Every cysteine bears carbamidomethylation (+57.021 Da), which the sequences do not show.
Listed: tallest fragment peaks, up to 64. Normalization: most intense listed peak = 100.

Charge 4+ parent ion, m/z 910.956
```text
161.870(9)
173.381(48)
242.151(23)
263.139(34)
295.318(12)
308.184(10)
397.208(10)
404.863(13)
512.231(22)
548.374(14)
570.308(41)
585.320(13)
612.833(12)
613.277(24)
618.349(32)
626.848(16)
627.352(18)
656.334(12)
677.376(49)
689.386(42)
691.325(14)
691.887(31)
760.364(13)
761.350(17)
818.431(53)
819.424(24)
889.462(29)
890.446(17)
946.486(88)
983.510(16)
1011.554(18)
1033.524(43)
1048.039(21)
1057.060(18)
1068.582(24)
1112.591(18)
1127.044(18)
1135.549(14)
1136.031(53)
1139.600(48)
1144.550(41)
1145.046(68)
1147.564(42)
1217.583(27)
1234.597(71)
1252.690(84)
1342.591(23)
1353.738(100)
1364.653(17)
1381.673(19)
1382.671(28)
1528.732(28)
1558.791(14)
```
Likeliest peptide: LQELADRLEAITPEGIDTFFFSNSGAEATEAAVK (confidence 90%)
Elemental formula: C161H250N40O56
Theoretical neutral mass: 3639.7944 Da
Explained intensity: 74%
Cleavages seen: 16 of 33
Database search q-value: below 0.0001
Neutral mass: 3639.795 Da
Order not shown by the fragments: L1-Q2, E3-E9, P13-T18, T29-K34
Peak annotations:
1353.738: b12
946.486: y10
1252.690: b11
1234.597: y13
1145.046: y22(2+)+i
818.431: y8
1136.031: y22-NH3(2+)
677.376: b12(2+)
1139.600: b10
1033.524: y11
1147.564: y12
689.386: y7
570.308: b10(2+)
1144.550: y22(2+)
618.349: y6
889.462: y9
1382.671: y14+i
1528.732: y15
1217.583: y13-NH3
1068.582: b9
242.151: b2
1048.039: b19-H2O(2+)
1381.673: y14
1057.060: b19(2+)
627.352: b11(2+)+i
1364.653: y14-NH3
626.848: b11(2+)
983.510: b18(2+)
691.325: y14(2+)
1135.549: y22-H2O(2+)
397.208: internal PEGI

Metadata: The specimen is from Ferrimicrobium acidiphilum DSM 19497. The sample: strain: DSM 19497; material: cells. The protease used was trypsin. The instrument was Orbitrap Fusion, and the fragmentation method was HCD.